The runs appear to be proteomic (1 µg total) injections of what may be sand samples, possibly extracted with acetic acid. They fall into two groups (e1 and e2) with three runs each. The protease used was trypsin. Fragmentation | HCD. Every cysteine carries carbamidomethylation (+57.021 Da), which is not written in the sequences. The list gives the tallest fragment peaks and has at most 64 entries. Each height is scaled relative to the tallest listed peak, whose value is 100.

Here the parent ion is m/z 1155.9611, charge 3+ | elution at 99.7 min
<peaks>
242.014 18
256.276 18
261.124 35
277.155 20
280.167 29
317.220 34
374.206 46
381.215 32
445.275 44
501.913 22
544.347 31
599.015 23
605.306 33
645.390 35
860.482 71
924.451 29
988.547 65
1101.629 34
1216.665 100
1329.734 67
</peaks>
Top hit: IFPSITPEELSATTPYLYLLDIQSQTVQGLK
How sure: very likely
Not ruled out: none
Intensity explained: 74%
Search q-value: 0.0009
Order taken from the database: I1-L19, S24-Q25, G29-K31
Ion assignments: 261.124 PY internal; 277.155 YL internal; 317.220 y3; 374.206 PYL internal; 445.275 y4; 544.347 y5; 645.390 y6; 860.482 y8; 988.547 y9; 1101.629 y10; 1216.665 y11; 1329.734 y12